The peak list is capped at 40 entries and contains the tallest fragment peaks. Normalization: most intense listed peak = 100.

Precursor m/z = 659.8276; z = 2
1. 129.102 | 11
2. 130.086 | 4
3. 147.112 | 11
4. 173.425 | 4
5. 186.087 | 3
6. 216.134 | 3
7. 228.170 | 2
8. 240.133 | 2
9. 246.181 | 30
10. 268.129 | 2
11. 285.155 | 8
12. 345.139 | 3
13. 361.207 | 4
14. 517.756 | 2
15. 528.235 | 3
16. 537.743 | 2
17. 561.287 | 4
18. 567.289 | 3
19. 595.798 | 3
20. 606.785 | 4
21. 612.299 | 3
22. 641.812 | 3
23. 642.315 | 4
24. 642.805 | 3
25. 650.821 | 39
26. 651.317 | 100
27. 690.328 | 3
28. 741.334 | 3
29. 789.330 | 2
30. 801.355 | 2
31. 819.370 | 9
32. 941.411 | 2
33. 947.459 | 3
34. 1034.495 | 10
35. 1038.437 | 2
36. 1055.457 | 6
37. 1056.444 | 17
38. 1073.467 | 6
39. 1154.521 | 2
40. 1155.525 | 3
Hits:
1. QGVSKEEAEDVK - very high
Modified residues: none
Formula: C54H91N15O23
Calculated monoisotopic mass: 1317.6412 Da
Explained intensity: 91%
Bonds covered: 10 of 11
Precursor neutral mass: 1317.641 Da
Stretches of unproven order: A8-E9
Peaks accounted for:
- 129.102: y1-H2O
- 130.086: y1-NH3
- 147.112: y1
- 186.087: b2
- 216.134: int SK
- 228.170: y2-H2O
- 246.181: y2
- 268.129: b3-NH3
- 285.155: b3
- 361.207: y3
- 517.756: y9^2+
- 528.235: b10-H2O^2+
- 561.287: y5
- 567.289: y10^2+
- 595.798: y11^2+
- 612.299: b6-NH3
- 650.821: precursor-H2O^2+
- 651.317: precursor-NH3^2+
- 690.328: y6
- 741.334: b7-NH3
- 801.355: y7-H2O
- 819.370: y7
- 941.411: b9-NH3
- 947.459: y8
- 1034.495: y9
- 1055.457: b10-H2O
- 1056.444: b10-NH3
- 1073.467: b10
- 1154.521: b11-H2O
- 1155.525: b11-H2O isotope

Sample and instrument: The sample: material: cell lysate; treatment: vehicle (DMSO); time: 4 h. Protein cleavage by trypsin. MS/MS acquired on Orbitrap Fusion.